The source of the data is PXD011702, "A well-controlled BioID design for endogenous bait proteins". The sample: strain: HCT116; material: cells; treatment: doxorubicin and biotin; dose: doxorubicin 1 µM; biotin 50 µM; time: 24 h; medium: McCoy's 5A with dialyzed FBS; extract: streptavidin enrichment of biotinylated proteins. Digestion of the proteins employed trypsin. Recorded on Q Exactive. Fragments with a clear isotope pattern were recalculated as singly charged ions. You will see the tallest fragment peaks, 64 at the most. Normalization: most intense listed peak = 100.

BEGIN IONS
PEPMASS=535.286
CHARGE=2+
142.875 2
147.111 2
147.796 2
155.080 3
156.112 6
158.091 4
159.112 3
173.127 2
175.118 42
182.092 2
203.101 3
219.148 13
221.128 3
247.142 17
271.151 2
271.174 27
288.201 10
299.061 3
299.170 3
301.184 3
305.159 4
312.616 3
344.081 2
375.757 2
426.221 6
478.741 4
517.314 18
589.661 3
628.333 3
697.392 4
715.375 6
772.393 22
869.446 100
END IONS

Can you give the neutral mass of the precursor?
1068.557 Da, i.e. (m/z − 1.00728) × 2.

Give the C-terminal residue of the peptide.
Arginine, i.e. R.

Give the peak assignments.
m/z 175.12: y1 +R
m/z 288.20: y2 +I
m/z 628.33: y6
m/z 715.38: y7 +S
m/z 772.39: y8 +G
m/z 869.45: y9 +P
m/z 478.74: y10++ +S
m/z 158.09: y1-NH3
m/z 271.17: y2-NH3
m/z 426.22: y9-H2O++
m/z 173.13: a2
m/z 155.08: internal PG

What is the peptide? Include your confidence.
ISPGSGPGEIR (prob. 0.99)

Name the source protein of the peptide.
Band 4.1-like protein 2 (EPB41L2, O43491), residues 714 to 724.

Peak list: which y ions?
y1, y2, y6, y7, y8, y9 and y10.

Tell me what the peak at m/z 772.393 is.
What appears at m/z 772.393 is y8, namely the last 8 residues (GSGPGEIR), charge 1+.